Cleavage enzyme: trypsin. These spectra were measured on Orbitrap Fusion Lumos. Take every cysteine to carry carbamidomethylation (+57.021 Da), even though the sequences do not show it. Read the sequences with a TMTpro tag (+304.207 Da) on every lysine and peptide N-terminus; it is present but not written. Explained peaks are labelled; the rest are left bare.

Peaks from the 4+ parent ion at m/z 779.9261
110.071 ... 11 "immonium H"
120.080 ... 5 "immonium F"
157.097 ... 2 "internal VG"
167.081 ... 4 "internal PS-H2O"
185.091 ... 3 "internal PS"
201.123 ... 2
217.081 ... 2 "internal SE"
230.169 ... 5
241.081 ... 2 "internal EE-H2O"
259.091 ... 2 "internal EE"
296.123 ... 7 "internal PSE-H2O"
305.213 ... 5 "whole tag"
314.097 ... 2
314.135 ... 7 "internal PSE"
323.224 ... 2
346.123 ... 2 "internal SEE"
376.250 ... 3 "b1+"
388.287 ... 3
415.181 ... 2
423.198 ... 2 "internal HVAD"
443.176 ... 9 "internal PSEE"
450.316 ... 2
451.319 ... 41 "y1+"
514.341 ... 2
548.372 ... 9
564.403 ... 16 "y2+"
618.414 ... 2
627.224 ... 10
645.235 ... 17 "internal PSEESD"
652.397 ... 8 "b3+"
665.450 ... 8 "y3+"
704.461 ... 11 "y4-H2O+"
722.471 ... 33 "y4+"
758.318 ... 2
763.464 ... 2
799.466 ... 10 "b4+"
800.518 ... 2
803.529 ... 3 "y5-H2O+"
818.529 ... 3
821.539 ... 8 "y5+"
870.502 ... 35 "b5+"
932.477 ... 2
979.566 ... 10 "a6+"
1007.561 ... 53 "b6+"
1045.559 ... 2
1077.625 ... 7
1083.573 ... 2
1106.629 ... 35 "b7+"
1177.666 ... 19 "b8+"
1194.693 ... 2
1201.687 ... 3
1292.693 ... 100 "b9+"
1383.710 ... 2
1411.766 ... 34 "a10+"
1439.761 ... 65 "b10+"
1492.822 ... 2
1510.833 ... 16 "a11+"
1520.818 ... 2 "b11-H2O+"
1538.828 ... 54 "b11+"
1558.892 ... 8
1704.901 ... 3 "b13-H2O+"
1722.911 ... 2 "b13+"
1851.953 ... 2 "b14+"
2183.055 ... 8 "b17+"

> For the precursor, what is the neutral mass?
M = (m/z − 1.00728) × 4 = 3115.675 Da.

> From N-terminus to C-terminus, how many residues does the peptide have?
Residue count: 23.

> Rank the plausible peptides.
1. AYLFAHVADFVPSEESDLVGTLK - 99%

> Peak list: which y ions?
y1, y2, y3, y4 and y5.

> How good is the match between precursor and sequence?
The m/z calculates to 779.9255, so the error is +0.8 ppm.